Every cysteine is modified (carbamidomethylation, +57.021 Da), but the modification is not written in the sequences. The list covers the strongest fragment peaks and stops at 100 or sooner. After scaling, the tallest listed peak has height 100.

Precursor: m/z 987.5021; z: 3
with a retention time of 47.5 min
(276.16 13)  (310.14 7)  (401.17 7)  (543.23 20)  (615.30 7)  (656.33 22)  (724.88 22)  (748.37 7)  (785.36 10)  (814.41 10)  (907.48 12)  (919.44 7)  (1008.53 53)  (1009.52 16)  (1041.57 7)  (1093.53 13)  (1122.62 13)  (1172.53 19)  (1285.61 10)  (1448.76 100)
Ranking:
1. AAEEAAIECNIINLPETITEFELLTR (90%)
Modifications: only the fixed ones; Elemental formula: C129H210N32O45S; Calculated monoisotopic mass: 2959.4849 Da; Matched intensity: 77%; Observed mass: 2959.484 Da; Residues the ladder does not order: A1-E4, C9-I11, N13-L14, P15-I18, E20-L24, T25-R26
Fragment assignments: 276.16 -> y2, 401.17 -> b4, 543.23 -> b6, 656.33 -> b7, 724.88 -> y12++, 785.36 -> b8, 907.48 -> y7, 1008.53 -> y8, 1172.53 -> b11, 1285.61 -> b12, 1448.76 -> y12

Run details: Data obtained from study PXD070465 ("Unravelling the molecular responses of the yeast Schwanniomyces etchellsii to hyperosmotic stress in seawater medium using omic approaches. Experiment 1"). The proteins underwent trypsin digestion. Which instrument? TripleTOF 6600+.